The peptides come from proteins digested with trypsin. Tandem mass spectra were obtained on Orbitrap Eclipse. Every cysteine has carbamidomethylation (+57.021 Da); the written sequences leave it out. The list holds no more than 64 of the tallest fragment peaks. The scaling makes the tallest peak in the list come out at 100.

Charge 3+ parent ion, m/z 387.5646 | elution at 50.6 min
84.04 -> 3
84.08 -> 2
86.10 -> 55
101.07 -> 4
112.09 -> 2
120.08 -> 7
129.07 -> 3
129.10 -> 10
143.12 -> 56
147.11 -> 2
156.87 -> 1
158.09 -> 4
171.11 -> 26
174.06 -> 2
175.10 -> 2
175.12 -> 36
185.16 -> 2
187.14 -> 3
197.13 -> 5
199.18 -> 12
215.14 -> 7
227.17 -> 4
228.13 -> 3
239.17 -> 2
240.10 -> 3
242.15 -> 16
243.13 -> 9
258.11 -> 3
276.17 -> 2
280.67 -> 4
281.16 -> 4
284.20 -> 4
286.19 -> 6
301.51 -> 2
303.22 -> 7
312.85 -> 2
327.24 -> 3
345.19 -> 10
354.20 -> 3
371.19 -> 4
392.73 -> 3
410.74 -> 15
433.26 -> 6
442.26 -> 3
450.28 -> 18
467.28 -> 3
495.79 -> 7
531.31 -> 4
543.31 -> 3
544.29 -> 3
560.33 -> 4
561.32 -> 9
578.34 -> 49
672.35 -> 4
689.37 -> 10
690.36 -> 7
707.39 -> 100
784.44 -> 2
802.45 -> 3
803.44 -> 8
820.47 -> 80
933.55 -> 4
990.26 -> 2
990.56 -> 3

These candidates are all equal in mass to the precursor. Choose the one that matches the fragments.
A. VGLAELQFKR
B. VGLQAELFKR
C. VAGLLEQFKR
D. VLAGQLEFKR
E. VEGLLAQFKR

VAGLLEQFKR (C).

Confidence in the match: 99%
Peak annotations: 84.04 [immonium E-H2O], 84.08 [immonium K-NH3], 86.10 [immonium L/I], 101.07 [immonium Q], 112.09 [immonium R-NH3], 120.08 [immonium F], 129.07 [int AG], 143.12 [a2], 158.09 [y1-NH3], 171.11 [b2], 175.12 [y1], 199.18 [int LL-CO], 215.14 [int LE-CO], 227.17 [int LL], 228.13 [b3], 240.10 [int EQ-H2O], 242.15 [int AGL], 243.13 [int LE], 258.11 [int EQ], 276.17 [int FK], 281.16 [y4-NH3^2+], 284.20 [int GLL], 286.19 [y2-NH3], 303.22 [y2], 345.19 [y5-H2O^2+], 354.20 [y5^2+], 371.19 [int LEQ], 410.74 [y6^2+], 433.26 [y3-NH3], 450.28 [y3], 467.28 [y7^2+], 495.79 [y8^2+], 531.31 [y9^2+], 560.33 [y4-H2O], 561.32 [y4-NH3], 578.34 [y4], 689.37 [y5-H2O], 690.36 [y5-NH3], 707.39 [y5], 802.45 [y6-H2O], 803.44 [y6-NH3], 820.47 [y6], 933.55 [y7], 990.56 [y8]